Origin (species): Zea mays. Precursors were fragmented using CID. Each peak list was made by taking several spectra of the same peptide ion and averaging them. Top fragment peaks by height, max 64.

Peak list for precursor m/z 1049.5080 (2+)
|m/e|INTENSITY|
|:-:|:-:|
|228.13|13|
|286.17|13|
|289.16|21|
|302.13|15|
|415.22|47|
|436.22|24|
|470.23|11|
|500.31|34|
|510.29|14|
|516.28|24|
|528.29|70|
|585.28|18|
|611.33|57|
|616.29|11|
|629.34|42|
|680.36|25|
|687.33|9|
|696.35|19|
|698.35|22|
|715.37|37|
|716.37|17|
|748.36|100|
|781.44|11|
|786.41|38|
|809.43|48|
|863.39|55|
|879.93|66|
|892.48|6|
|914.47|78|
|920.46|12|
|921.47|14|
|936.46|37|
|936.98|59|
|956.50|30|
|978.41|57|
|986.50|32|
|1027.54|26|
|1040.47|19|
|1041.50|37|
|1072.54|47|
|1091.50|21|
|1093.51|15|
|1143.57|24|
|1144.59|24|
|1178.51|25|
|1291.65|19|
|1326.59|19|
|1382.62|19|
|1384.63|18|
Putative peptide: ETALLTSGFSLDDPNTFGGR
Match probability: 99%
PTMs: none; Molecular formula: C91H140N24O33; Intensity explained: 45%; Residues whose order the peaks leave open: E1-A3, G8-F9, P14-T16, G18-R20
Interpreted peaks: y3 = 289.16, y4 = 436.22, y7 = 748.36, y8 = 863.39, y9 = 978.41, y10 = 1091.50, y11 = 1178.51, y13 = 1382.62, b3 = 302.13, b4 = 415.22, b5 = 528.29, b6 = 629.34, b7 = 716.37, b9 = 920.46, b5-H2O = 510.29, b6-H2O = 611.33, b7-H2O = 698.35, a5 = 500.31, parent-H2O^2 = 1040.47, internal-TAL = 286.17